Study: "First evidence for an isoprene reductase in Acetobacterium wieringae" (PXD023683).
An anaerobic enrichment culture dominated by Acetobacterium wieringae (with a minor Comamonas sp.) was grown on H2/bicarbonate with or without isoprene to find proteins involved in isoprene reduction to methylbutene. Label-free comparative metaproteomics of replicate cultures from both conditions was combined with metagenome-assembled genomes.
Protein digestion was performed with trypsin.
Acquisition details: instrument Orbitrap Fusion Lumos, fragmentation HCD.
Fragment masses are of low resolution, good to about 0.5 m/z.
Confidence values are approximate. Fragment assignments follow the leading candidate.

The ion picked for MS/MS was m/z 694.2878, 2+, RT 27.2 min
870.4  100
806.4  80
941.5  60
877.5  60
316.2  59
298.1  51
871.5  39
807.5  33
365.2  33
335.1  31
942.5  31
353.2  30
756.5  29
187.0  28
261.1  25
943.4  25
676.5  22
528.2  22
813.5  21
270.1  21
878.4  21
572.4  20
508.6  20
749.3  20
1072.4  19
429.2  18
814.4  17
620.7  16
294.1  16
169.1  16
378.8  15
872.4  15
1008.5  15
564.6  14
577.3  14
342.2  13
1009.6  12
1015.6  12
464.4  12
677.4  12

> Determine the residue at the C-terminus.
Lysine, symbol K.

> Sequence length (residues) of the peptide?
Its length is 13 residues.

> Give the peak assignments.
[(294.1, "y2+"), (365.2, "y3+"), (528.2, "y4+"), (756.5, "y6+"), (378.8, "y6++"), (813.5, "y7+"), (870.4, "y8+"), (941.5, "y9+"), (1072.4, "y10+"), (187.0, "b2+"), (316.2, "b3+"), (169.1, "b2-H2O+"), (298.1, "b3-H2O+"), (429.2, "b4-H2O+"), (871.5, "y8+ isotope"), (942.5, "y9+ isotope")]

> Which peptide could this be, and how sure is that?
{"EGEMAGGPMYAM[Oxidation]K": "very strong"}

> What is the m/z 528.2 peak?
The signal at m/z 528.2 is annotated y4+: the last 4 residues (YAMK), charge 1+.